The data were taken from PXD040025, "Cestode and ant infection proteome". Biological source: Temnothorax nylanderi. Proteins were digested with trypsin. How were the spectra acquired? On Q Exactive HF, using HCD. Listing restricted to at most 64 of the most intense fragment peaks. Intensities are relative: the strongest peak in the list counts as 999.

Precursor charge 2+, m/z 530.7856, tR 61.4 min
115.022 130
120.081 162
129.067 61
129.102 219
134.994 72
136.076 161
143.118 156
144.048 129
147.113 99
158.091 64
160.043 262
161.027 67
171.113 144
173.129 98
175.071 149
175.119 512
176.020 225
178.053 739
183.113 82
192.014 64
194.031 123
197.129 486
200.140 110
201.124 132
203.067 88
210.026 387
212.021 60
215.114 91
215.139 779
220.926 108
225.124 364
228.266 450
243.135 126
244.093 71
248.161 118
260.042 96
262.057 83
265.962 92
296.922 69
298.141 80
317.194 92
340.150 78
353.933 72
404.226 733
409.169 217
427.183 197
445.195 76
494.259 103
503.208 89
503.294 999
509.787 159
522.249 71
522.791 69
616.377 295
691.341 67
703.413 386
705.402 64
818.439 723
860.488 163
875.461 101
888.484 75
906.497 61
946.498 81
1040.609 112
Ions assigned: y1-NH3 = 158.09, internal SL-CO = 173.13, internal DS-CO = 175.07, y1 = 175.12, internal SL-H2O = 183.11, internal SL = 201.12, internal DS = 203.07, a2 = 215.14, b2-H2O = 225.12, b2 = 243.14, y3 = 317.19, b3-H2O = 340.15, y4 = 404.23, b4-H2O = 427.18, b4 = 445.20, y5 = 503.29, y6 = 616.38, y7 = 703.41, y8 = 818.44
Possible sequences:
- ELDSLVSAAR | 99%
PTMs: none
Monoisotopic mass: 1059.5560 Da
Mass error: +0.6 ppm
Explained intensity: 47%
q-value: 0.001
Order taken from the database: E1-L2